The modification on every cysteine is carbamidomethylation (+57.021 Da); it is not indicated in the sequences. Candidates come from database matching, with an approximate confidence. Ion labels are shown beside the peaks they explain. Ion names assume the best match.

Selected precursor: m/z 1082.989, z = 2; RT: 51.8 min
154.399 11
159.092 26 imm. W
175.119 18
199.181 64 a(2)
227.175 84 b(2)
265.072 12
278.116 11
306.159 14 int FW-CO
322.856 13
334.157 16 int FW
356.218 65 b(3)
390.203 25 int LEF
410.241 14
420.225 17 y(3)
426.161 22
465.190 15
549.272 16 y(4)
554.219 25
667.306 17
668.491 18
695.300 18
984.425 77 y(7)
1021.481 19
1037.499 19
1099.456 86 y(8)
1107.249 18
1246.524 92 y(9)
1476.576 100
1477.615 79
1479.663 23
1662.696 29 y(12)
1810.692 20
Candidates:
1. ILEFWTEFN[Deamidated]CFQECLK	fairly high, 95%
Modifications: deamidation on N9
Molecular formula: C100H141N21O29S2
Theoretical neutral mass: 2163.9646 Da
Share of listed intensity explained: 56%
Bonds covered: 8 of 15
Taxon: Homo sapiens
Precursor neutral mass: 2163.963 Da

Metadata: The sample analysed here came from Homo sapiens. Conditions of this sample: run type: fraction series; strain: MHCC97H; material: cells; health: hepatocellular carcinoma; method: Q Exactive, data-dependent LC-MS/MS; fraction: fraction 13. Ions fragmented via HCD.